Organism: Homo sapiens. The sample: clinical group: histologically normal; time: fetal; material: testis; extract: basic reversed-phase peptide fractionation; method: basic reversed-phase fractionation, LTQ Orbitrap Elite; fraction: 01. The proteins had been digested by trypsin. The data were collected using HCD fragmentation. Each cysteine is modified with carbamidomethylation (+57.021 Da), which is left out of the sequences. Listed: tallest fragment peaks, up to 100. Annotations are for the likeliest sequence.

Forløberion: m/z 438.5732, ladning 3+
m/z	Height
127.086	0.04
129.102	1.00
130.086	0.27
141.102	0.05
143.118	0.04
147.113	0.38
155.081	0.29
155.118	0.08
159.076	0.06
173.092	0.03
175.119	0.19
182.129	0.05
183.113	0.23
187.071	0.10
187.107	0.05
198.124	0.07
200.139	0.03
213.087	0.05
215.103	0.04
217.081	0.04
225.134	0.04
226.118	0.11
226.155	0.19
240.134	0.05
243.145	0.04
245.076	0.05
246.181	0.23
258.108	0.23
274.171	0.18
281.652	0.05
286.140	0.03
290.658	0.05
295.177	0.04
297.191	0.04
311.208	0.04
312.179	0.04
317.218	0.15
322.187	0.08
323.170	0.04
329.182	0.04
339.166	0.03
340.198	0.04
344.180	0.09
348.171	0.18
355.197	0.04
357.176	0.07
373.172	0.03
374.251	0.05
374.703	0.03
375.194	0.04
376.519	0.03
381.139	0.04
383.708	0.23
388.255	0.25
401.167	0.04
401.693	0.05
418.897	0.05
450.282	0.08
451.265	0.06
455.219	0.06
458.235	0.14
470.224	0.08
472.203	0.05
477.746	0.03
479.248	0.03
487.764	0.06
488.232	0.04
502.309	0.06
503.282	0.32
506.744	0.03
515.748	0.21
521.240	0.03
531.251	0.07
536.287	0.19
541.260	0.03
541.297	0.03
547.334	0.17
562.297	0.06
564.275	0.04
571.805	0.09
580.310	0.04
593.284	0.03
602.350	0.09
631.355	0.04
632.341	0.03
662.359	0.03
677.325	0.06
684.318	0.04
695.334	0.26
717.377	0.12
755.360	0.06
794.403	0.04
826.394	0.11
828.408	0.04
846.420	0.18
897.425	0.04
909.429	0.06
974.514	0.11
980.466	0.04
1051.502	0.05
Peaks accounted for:
y1+: 147.113
y2+: 246.181
y3+: 317.218
y4+: 388.255
y5+: 503.282
y6+: 602.350
y7+: 717.377
y8+: 846.420
y9+: 974.514
y9++: 487.764
y10++: 536.287
y11++: 571.805
b2+: 243.145
b3+: 340.198
y1-H2O+: 129.102
y1-NH3+: 130.086
y8-H2O+: 828.408
y9-NH3++: 479.248
b2-H2O+: 225.134
b2-NH3+: 226.118
b3-H2O+: 322.187
b3-NH3+: 323.170
b4-H2O+: 450.282
b4-NH3+: 451.265
b5-NH3+: 580.310
b5-NH3++: 290.658
b6-NH3+: 695.334
b6-NH3++: 348.171
b7-NH3+: 794.403
b8-NH3+: 909.429
b8-NH3++: 455.219
b9-NH3+: 980.466
b10-NH3+: 1051.502
int(DAA): 258.108
int(VDA): 286.140
int(APK): 297.191
int(PKE): 355.197
int(VDAA): 357.176
int(KED): 373.172
int(DVDA): 401.167
int(PKED): 470.224
int(PKEDVD): 684.318
Putative IDs:
- (+43.01)-KAPKEDVDAAVK (0.99)
Monoisotopic mass: 1312.6987 Da
Precursor mass error: -0.7 ppm
Species: Homo sapiens
Measured neutral mass: 1312.698 Da